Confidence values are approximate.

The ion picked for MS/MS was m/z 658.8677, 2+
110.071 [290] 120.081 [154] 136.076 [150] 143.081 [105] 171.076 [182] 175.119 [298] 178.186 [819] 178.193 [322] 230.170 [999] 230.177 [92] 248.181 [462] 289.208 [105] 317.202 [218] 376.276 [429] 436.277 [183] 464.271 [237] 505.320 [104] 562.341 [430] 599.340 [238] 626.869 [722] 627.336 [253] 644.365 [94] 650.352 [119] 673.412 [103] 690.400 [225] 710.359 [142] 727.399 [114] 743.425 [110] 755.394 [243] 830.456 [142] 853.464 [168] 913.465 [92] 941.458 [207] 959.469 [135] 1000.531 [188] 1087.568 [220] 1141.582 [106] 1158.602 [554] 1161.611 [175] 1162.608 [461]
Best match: (tmt)-SFYQGEK(tmt)
Certainty: 99%
Theoretical neutral mass: 1315.7178 Da; Share of listed intensity explained: 47%; Bond coverage: 6 of 6; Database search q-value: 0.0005; Protein's organism: Homo sapiens
Fragment ions:
  376.28 y1
  505.32 y2
  562.34 y3
  690.40 y4
  853.46 y5
  1000.53 y6
  317.20 b1
  464.27 b2
  627.34 b3
  755.39 b4
  941.46 b6
  289.21 a1
  436.28 a2
  599.34 a3
  727.40 a4
  913.47 a6
  650.35 prec-NH3 2+
  120.08 imm F
  136.08 imm Y
  230.17 tag ion

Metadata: The sample originates from Homo sapiens. The digestion used trypsin. Which instrument and fragmentation? Q Exactive and HCD.